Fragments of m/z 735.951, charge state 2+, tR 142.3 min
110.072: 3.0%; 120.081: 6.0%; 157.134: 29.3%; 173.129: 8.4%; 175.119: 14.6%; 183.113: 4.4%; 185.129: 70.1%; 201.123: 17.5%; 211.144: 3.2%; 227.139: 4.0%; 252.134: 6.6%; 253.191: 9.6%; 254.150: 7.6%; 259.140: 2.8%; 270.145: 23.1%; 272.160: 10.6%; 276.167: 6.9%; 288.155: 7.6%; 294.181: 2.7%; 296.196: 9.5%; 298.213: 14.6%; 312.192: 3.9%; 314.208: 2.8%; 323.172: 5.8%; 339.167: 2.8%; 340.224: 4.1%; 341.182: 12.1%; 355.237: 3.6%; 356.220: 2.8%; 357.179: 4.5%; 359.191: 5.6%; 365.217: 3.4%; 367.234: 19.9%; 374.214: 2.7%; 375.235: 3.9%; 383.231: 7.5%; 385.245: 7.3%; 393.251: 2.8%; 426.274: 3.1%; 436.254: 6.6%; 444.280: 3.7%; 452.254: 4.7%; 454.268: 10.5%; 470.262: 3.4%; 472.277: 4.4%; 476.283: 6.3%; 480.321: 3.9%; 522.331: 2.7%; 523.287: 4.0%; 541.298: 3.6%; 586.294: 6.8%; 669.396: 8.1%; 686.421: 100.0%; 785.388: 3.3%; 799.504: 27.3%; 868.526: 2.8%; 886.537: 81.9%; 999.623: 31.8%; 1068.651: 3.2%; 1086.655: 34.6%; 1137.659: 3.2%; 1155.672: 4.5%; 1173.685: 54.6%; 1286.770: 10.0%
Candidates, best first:
1. LALSSLSLPLTVTR: 0.99
Mods: none; Calculated mass: 1469.8817 Da; Cleavages seen: 11 of 13; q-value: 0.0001; Species: Caenorhabditis elegans
Identified fragments:
ion	m/z
a2	157.134
internal LS-CO	173.129
y1	175.119
internal LS-H2O	183.113
b2	185.129
internal LS	201.123
internal LP	211.144
internal ALS-H2O	254.150
y2-NH3	259.140
internal LSS-H2O	270.145
internal ALS	272.160
y2	276.167
internal LSS	288.155
internal PLT-H2O	294.181
internal LSL-H2O	296.196
b3	298.213
internal PLT	312.192
internal LSL	314.208
internal ALSS	359.191
b4-H2O	367.234
y3	375.235
b4	385.245
a5	444.280
b5-H2O	454.268
b5	472.277
y4	476.283
y6-NH3	669.396
y6	686.421
y7	799.504
y8-H2O	868.526
y8	886.537
y9	999.623
y10-H2O	1068.651
y10	1086.655
y11-H2O	1155.672
y11	1173.685
y12	1286.770

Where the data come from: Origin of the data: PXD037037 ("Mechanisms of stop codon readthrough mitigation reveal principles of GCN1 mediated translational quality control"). The study covers Caenorhabditis elegans and Homo sapiens. Cleavage enzyme: trypsin. The spectra come from Q Exactive HF, and fragmentation was by HCD.